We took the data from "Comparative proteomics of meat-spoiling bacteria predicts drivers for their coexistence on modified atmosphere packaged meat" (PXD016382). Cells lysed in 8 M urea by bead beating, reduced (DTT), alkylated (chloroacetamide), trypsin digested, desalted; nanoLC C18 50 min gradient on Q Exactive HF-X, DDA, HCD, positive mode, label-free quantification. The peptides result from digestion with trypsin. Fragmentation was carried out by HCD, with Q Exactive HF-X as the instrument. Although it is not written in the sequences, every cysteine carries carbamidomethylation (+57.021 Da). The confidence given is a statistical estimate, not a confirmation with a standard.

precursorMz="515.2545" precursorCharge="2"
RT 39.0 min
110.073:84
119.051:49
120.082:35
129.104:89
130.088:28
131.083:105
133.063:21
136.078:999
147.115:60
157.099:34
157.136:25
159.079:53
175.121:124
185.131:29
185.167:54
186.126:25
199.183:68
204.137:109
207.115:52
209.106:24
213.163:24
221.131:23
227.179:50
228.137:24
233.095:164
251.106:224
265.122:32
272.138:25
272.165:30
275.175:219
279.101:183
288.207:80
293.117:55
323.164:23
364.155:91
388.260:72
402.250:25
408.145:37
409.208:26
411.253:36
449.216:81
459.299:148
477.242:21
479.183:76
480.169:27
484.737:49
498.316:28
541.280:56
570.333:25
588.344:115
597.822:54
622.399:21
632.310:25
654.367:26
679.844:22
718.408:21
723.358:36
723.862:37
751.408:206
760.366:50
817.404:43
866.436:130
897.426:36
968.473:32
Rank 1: YDYEAIAGK [very strong]
PTMs: none
Elemental formula: C47H68N10O16
Precursor mass error: +12.6 ppm
Backbone bonds with an ion: 8 of 8
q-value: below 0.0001
Observed mass: 1028.494 Da
Residues whose order the peaks leave open: none
Peaks accounted for:
136.078: imm(Y)
251.106: a2
275.175: y3
751.408: y7
279.101: b2
459.299: y5
866.436: y8
588.344: y6
204.137: y2
364.155: internal-YEA
129.104: y1-18
479.183: internal-DYEA
388.260: y4
147.115: y1
293.117: internal-YE
408.145: internal-DYE
265.122: internal-YE-28
185.131: internal-AI
130.088: y1-17
186.126: y2-18
570.333: y6-18
157.136: internal-AI-28
477.242: internal-YEAI